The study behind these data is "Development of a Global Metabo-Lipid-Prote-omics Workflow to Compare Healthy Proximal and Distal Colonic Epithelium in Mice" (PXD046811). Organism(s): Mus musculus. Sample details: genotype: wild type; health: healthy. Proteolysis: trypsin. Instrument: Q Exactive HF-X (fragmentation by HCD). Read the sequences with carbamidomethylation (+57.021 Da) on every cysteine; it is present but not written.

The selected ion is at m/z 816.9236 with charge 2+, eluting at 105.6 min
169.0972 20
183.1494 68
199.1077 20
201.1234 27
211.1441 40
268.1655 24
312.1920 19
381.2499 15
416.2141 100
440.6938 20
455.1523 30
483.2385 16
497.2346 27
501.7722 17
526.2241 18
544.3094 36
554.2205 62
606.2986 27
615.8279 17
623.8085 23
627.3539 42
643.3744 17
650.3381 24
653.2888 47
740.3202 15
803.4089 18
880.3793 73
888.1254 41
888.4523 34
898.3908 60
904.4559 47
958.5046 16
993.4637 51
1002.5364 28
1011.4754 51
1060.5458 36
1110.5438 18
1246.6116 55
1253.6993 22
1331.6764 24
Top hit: TPETVFIFWGPPNK
Posterior probability: 60%
Lower-ranked matches: none close
Measured neutral mass: 1631.833 Da
Interpreted peaks:
y8	958.5046
b2 +TP	199.1077